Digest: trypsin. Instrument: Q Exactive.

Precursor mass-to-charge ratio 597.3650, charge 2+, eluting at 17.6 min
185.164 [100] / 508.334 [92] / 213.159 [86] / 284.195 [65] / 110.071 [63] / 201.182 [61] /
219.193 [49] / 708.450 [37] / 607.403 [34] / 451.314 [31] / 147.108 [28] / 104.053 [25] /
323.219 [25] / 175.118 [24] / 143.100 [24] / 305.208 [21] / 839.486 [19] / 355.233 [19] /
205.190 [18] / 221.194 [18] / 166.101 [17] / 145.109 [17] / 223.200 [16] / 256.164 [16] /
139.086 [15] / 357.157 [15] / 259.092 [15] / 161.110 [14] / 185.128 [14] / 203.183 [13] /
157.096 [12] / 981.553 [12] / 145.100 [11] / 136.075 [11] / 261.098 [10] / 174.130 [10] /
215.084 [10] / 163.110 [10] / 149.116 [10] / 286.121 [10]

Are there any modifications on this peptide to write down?
Yep: an iTRAQ 8-plex tag on K9.

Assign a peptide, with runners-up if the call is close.
VIAAMTVGK(itraq8) (0.99)

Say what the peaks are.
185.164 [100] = a2 / 508.334 [92] = y2 / 213.159 [86] = b2 / 284.195 [65] = b3 / 110.071 [63] = unassigned / 201.182 [61] = unassigned /
219.193 [49] = unassigned / 708.450 [37] = y4 / 607.403 [34] = y3 / 451.314 [31] = y1 / 147.108 [28] = unassigned / 104.053 [25] = Imm-M /
323.219 [25] = unassigned / 175.118 [24] = unassigned / 143.100 [24] = unassigned / 305.208 [21] = tag ion / 839.486 [19] = y5 / 355.233 [19] = b4 /
205.190 [18] = unassigned / 221.194 [18] = unassigned / 166.101 [17] = unassigned / 145.109 [17] = unassigned / 223.200 [16] = unassigned / 256.164 [16] = internal IAA /
139.086 [15] = unassigned / 357.157 [15] = unassigned / 259.092 [15] = unassigned / 161.110 [14] = unassigned / 185.128 [14] = internal IA / 203.183 [13] = unassigned /
157.096 [12] = internal VG / 981.553 [12] = y7 / 145.100 [11] = unassigned / 136.075 [11] = unassigned / 261.098 [10] = unassigned / 174.130 [10] = unassigned /
215.084 [10] = unassigned / 163.110 [10] = unassigned / 149.116 [10] = unassigned / 286.121 [10] = unassigned

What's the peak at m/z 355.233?
The signal at m/z 355.233 is annotated b4: the first 4 residues (VIAA), charge 1+.

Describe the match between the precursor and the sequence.
The calculated m/z is 597.3651, so the error is -0.2 ppm.

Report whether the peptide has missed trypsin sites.
None were missed.